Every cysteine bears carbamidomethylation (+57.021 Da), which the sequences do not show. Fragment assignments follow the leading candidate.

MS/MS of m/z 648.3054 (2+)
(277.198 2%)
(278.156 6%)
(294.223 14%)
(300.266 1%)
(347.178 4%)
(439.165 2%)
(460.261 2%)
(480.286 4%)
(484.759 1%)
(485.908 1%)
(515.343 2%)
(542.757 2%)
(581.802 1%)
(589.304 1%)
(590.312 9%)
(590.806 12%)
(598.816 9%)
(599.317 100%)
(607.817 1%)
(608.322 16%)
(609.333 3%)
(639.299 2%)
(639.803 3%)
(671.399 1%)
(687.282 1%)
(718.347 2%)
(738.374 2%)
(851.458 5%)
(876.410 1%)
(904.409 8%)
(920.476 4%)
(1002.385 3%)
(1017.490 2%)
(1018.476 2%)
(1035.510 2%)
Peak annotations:
294.223: y2 +LR(+6.02)
480.286: y4 +GE
609.333: y5 +E
738.374: y6 +E
851.458: y7 +L
278.156: b2 +R(+6.02)D
687.282: b5 +S(+79.97)LE
1002.385: b8 +EGE
277.198: y2-NH3
920.476: y8-H3PO4
1035.510: y9-H3PO4
347.178: b3-H3PO4
460.261: b4-H3PO4
589.304: b5-H3PO4
718.347: b6-H3PO4
904.409: b8-H3PO4
1017.490: b9-H3PO4
599.317: precursor-H3PO4++
639.299: precursor-H2O++
639.803: precursor-H2O++ 13C
Leading candidate: R(+6.02)DS(+79.97)LEEGELR(+6.02)
P(correct): 99%
Modifications: a heavy SILAC label on R1, phosphorylation on S3 and a heavy SILAC label on R10 | Explained intensity: 73% | Precursor neutral mass: 1294.596 Da

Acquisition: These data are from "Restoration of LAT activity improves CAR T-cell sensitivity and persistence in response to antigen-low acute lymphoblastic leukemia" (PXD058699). The sample was taken from Homo sapiens. Experimental condition: strain: Jurkat (CD22BBz CAR clone) co-incubated with NALM6; material: cells; time: 15 min co-incubation; extract: phosphopeptides (TiO2 and Fe-NTA enrichment); fraction: high pH fraction 5. For digestion, trypsin was used. For these measurements the instrument was Q Exactive HF-X and fragmentation was done by HCD.